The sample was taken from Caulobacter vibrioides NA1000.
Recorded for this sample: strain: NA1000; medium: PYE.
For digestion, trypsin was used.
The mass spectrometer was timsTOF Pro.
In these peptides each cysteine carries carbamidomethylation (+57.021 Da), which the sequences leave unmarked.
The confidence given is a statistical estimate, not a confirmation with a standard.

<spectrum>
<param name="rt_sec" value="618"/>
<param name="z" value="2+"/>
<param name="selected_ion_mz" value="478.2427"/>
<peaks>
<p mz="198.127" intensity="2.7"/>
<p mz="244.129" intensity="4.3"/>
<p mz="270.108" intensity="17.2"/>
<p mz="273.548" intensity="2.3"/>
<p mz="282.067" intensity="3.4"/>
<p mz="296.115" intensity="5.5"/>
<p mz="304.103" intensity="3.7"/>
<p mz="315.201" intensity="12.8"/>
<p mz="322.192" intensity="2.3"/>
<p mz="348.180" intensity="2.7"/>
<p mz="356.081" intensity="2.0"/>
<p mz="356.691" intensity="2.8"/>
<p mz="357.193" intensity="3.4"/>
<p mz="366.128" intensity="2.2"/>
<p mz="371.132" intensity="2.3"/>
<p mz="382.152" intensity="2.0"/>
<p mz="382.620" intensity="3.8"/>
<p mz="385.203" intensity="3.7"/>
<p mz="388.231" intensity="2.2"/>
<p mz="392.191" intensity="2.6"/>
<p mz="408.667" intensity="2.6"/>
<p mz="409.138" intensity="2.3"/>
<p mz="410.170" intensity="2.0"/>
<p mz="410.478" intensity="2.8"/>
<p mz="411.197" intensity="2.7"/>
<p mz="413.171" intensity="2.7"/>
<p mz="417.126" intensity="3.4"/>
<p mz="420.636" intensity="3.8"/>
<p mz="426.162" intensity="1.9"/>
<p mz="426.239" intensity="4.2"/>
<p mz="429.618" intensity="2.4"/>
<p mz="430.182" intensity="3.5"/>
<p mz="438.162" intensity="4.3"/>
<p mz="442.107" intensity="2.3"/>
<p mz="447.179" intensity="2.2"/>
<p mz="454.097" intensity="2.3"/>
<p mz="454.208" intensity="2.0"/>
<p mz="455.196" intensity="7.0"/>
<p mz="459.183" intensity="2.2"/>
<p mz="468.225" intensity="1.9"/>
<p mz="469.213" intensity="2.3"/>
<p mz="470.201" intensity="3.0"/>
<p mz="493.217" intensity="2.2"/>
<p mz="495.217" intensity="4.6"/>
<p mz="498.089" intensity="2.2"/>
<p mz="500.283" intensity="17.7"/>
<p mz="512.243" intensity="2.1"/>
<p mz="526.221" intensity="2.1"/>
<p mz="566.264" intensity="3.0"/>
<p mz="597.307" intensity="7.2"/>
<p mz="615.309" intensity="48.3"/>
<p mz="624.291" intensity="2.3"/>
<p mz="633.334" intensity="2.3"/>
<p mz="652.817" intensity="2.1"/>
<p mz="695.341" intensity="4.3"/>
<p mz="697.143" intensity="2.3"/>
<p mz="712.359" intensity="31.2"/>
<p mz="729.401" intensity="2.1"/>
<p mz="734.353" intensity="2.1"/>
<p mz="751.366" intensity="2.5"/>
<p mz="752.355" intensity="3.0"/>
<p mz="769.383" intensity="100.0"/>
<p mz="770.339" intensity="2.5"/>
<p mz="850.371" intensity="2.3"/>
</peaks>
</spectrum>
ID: SVGPDGQPAK, fairly confident
Calculated mass: 954.4771 Da; Share of listed intensity explained: 67%; Bonds covered: 5 of 9; Species: Caulobacter vibrioides; Order not fixed by the main ion series: S1-V2, G6-Q7, P8-K10
Interpreted peaks:
769.383 y8
615.309 y6
712.359 y7
500.283 y5
270.108 internal-GPD
315.201 y3
597.307 y6-H2O
495.217 b6-H2O
244.129 b3
695.341 y7-NH3
426.239 y4-NH3
385.203 y8++
752.355 y8-NH3
356.691 y7++
751.366 y8-H2O